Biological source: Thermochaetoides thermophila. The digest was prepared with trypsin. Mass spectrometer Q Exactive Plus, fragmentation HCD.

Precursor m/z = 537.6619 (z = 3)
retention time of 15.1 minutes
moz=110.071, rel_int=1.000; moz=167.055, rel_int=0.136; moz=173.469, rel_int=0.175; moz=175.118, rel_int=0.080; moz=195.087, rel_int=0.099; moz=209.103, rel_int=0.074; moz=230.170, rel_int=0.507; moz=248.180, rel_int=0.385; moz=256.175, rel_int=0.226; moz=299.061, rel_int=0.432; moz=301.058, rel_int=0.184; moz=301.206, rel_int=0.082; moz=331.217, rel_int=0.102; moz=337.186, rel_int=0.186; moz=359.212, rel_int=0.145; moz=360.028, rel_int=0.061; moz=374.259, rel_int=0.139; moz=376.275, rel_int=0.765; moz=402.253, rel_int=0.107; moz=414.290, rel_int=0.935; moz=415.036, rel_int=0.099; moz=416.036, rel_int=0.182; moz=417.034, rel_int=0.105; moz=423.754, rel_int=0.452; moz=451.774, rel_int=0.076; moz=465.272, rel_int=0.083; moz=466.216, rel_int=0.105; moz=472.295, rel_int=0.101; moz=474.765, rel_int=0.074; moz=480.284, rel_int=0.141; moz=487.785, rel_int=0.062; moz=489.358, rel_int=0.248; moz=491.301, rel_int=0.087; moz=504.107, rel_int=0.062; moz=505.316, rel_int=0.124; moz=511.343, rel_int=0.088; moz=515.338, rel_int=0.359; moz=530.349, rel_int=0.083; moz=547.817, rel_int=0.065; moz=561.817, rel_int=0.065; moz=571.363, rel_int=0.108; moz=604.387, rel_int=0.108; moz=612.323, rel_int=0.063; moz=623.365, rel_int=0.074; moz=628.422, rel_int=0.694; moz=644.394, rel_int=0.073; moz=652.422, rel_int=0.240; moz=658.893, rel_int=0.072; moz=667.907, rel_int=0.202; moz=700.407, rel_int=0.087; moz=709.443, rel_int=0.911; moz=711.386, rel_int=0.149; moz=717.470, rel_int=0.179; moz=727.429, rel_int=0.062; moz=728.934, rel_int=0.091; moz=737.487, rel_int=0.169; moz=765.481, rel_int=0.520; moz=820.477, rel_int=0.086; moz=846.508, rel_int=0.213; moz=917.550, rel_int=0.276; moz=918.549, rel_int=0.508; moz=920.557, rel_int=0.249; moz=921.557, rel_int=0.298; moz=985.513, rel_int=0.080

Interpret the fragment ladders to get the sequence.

For the precursor at m/z 537.6619 in charge state 3+, the neutral mass is 1609.964 Da.

y ladder from the C-terminus, baseline water + proton = 19.018:
y1 376.275: +357.257 = K(+229.16)
y2 489.358: +113.083 = L/I
y3 652.422: +163.064 = Y
y4 709.443: +57.021 = G
y5 846.508: +137.065 = H
Intact peptide (MH+) less the final y ion: 764.46 = residues left unassigned

The b-ion series, read from the N-terminus, with a start of 1.007 (one proton):
b1 331.217: +330.210 = T with the terminal +229.16
b2 402.253: +71.036 = A
b3 515.338: +113.085 = L/I
b4 628.422: +113.084 = L/I
b5 765.481: +137.059 = H

The matched sequence, [+229.1629]-TALLHHGYLK[+229.1629], has a theoretical mass of 1609.971 Da. The steps do not tell L from I, so the letters chosen there are not shown by the ladders.

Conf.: confident, 99%
Labelled peaks: 376.275 y1+ | 489.358 y2+ | 652.422 y3+ | 709.443 y4+ | 846.508 y5+ | 423.754 y5++ | 331.217 b1+ | 402.253 b2+ | 515.338 b3+ | 628.422 b4+ | 765.481 b5+ | 451.774 b6++ | 480.284 b7++ | 561.817 b8++ | 374.259 a2+ | 737.487 a5+ | 195.087 internal HG | 110.071 immonium H | 230.170 cleaved tag